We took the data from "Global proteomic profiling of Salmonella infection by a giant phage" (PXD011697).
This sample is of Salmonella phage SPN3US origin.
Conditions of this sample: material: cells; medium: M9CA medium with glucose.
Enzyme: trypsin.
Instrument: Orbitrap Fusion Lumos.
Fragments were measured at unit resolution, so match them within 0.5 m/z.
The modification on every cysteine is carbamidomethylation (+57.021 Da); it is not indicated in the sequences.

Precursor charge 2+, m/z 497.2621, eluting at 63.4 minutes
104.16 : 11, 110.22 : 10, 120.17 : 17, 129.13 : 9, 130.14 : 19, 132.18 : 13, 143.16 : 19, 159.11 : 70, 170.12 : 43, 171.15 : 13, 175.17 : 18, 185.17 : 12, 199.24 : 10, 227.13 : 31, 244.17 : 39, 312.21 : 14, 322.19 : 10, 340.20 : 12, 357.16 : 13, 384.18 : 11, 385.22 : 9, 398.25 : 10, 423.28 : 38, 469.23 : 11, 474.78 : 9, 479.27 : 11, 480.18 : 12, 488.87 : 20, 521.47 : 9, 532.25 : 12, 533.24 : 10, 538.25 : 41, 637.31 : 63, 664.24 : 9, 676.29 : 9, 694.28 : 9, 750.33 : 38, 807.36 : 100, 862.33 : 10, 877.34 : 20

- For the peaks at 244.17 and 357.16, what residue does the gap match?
  The separation is 112.99, consistent with leucine or isoleucine (L/I) at residue mass 113.08.

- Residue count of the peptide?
  8 residues long.

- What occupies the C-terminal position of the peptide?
  It is arginine (R).

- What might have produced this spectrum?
  WGLVDTFR
Conf.: 0.99

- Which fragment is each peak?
  807.36 -> y(7); 637.31 -> y(5); 538.25 -> y(4); 244.17 -> b(2); 750.33 -> y(6); 423.28 -> y(3); 175.17 -> y(1); 120.17 -> F immonium; 357.16 -> b(3); 322.19 -> y(2)